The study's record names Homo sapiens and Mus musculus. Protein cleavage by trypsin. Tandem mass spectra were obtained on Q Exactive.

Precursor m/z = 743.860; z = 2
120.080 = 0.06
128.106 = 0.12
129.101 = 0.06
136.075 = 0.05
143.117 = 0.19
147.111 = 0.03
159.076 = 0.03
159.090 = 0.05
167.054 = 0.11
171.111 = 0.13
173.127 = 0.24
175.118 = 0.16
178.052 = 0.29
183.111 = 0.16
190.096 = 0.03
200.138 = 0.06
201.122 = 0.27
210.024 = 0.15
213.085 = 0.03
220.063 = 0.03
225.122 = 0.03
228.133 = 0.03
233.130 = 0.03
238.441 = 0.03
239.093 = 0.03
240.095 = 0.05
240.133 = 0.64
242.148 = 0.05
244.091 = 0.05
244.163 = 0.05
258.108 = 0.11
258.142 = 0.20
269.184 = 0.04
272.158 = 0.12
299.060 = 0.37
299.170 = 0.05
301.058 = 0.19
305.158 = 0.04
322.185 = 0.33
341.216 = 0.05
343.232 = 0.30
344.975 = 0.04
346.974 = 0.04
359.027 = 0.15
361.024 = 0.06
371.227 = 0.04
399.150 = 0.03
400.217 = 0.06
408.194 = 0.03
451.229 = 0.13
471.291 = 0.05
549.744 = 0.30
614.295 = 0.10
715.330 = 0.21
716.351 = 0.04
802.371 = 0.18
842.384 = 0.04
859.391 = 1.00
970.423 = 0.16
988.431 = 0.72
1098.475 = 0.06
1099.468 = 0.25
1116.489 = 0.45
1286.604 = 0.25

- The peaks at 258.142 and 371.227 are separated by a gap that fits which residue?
  The two peaks differ by 113.085; this matches leucine or isoleucine (L/I), residue mass 113.084.

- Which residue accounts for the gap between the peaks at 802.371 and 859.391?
  Gap of 57.020 observed, consistent with residue mass 57.021 for glycine (G).

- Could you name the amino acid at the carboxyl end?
  R, arginine.

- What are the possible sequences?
  VTGLQEGSTYEFR
Conf.: 99%

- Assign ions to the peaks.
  {"175.118": "y1", "322.185": "y2", "451.229": "y3", "614.295": "y4", "715.330": "y5", "802.371": "y6", "859.391": "y7", "988.431": "y8", "1116.489": "y9", "1286.604": "y11", "201.122": "b2", "258.142": "b3", "371.227": "b4", "305.158": "y2-NH3", "970.423": "y8-H2O", "1098.475": "y9-H2O", "1099.468": "y9-NH3", "549.744": "y9-H2O²⁺", "183.111": "b2-H2O", "240.133": "b3-H2O", "173.127": "a2", "343.232": "a4", "143.117": "internal GL-CO", "159.076": "internal TG", "171.111": "internal GL", "240.095": "internal QE-H2O", "242.148": "internal LQ", "258.108": "internal QE", "272.158": "internal TGL", "299.170": "internal GLQ", "400.217": "internal TGLQ", "120.080": "imm(F)", "136.075": "imm(Y)"}

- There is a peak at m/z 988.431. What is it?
  m/z 988.431 is y8: the last 8 residues (EGSTYEFR), charge 1+.

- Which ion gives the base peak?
  You are looking at y7 at m/z 859.391, which corresponds to the last 7 residues (GSTYEFR), charge 1+.

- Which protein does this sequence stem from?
  Titin (TTN, Q8WZ42, Homo sapiens), residues 21560 to 21572.